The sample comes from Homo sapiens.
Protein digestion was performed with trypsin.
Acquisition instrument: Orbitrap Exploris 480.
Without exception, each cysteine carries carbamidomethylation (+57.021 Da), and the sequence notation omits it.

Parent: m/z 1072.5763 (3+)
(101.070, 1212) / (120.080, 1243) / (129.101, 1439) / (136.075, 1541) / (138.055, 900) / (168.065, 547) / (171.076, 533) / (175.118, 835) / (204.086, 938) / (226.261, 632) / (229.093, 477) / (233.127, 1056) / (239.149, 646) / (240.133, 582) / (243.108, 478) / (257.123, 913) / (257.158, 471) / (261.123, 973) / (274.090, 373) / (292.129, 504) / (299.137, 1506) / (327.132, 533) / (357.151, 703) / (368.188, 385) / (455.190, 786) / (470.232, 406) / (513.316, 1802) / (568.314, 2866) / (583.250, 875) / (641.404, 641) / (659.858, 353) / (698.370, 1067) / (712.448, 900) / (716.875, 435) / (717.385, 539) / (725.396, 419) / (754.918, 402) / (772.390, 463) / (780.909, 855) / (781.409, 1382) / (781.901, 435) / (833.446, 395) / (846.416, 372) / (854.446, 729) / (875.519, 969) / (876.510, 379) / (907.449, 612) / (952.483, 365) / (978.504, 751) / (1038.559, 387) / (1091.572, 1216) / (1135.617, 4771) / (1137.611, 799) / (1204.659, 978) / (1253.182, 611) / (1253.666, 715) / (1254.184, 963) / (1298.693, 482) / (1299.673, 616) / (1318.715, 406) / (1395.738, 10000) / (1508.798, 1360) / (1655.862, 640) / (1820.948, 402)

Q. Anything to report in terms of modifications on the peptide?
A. The answer is no.

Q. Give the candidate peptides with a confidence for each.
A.
1. YYQQKPVALINNQFLPYPYYAKPAAVR: 0.99

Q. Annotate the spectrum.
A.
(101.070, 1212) Imm-Q / (120.080, 1243) Imm-F / (129.101, 1439) ? / (136.075, 1541) Imm-Y / (138.055, 900) ? / (168.065, 547) ? / (171.076, 533) ? / (175.118, 835) y1 / (204.086, 938) ? / (226.261, 632) ? / (229.093, 477) int. NN / (233.127, 1056) int. PY-28 / (239.149, 646) ? / (240.133, 582) int. PAA / (243.108, 478) int. NQ / (257.123, 913) int. QQ / (257.158, 471) y5(2+) / (261.123, 973) int. PY / (274.090, 373) ? / (292.129, 504) int. YQ / (299.137, 1506) a2 / (327.132, 533) b2 / (357.151, 703) int. NNQ / (368.188, 385) ? / (455.190, 786) b3 / (470.232, 406) int. INNQ / (513.316, 1802) y5 / (568.314, 2866) y10(2+) / (583.250, 875) b4 / (641.404, 641) y6 / (659.858, 353) b11(2+) / (698.370, 1067) y12(2+) / (712.448, 900) y7 / (716.875, 435) b12(2+) / (717.385, 539) ? / (725.396, 419) ? / (754.918, 402) y13(2+) / (772.390, 463) b13-17(2+) / (780.909, 855) b13(2+) / (781.409, 1382) b13(2+)+i / (781.901, 435) ? / (833.446, 395) ? / (846.416, 372) ? / (854.446, 729) b14(2+) / (875.519, 969) y8 / (876.510, 379) ? / (907.449, 612) b7 / (952.483, 365) ? / (978.504, 751) b8 / (1038.559, 387) y9 / (1091.572, 1216) b9 / (1135.617, 4771) y10 / (1137.611, 799) ? / (1204.659, 978) b10 / (1253.182, 611) y22(2+) / (1253.666, 715) ? / (1254.184, 963) ? / (1298.693, 482) y11 / (1299.673, 616) ? / (1318.715, 406) b11 / (1395.738, 10000) y12 / (1508.798, 1360) y13 / (1655.862, 640) y14 / (1820.948, 402) b15

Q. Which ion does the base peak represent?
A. m/z 1395.738: y12, the last 12 residues (PYPYYAKPAAVR), charge 1+.

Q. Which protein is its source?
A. Kappa-casein (CSN3, P02668, Bos taurus), residues 63 to 89.